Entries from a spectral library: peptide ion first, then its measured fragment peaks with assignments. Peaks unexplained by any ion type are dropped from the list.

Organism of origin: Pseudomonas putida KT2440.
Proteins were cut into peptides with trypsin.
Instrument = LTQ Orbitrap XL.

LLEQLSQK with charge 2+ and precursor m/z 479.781
84.081, 3.12 imm(K-NH3)
86.097, 100.00 imm(L/I)
129.102, 10.44 y1-H2O
147.112, 4.98 y1
199.180, 53.61 a2
227.175, 14.90 b2
362.203, 8.46 y3
475.286, 2.84 y4
603.343, 5.28 y5
714.373, 3.80 y6-H2O
732.384, 32.72 y6
845.471, 10.24 y7
Probability correct: 99%